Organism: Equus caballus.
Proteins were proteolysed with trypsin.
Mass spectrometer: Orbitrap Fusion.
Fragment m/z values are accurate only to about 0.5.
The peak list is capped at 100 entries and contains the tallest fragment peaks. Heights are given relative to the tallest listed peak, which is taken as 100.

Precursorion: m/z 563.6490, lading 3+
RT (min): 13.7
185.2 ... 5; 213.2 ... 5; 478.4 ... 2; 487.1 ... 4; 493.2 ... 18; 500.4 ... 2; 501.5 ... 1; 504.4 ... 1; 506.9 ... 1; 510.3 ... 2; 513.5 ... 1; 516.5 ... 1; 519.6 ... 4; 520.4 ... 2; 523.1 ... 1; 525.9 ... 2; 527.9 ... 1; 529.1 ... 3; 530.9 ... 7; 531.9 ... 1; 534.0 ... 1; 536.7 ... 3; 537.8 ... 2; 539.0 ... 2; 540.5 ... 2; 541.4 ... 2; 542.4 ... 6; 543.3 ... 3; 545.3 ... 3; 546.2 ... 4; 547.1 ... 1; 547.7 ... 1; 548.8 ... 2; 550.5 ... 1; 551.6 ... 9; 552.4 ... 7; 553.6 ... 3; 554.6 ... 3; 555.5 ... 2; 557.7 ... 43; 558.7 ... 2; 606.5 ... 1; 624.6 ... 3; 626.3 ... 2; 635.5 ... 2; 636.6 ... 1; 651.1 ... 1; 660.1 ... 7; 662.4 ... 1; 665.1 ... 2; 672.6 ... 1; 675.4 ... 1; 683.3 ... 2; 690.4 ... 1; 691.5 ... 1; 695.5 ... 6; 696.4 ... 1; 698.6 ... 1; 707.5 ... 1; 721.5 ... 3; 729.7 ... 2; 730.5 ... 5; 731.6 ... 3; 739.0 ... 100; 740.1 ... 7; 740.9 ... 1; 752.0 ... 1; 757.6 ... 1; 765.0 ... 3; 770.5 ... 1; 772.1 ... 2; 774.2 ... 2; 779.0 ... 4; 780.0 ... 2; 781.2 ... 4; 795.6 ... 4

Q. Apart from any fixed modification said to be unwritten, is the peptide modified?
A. None to report.

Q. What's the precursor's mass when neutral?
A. 1687.925 Da, the result of (m/z minus 1.00728) times 3.

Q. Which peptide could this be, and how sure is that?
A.
  VLSAADKTNVKAAWSK: near certain

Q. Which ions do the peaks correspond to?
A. y13 2+ (695.5) | y14 2+ (739.0) | y14 3+ (493.2) | y15 2+ (795.6) | b2 (213.2) | y5-NH3 (545.3) | a2 (185.2) | prec-H2O 3+ (557.7)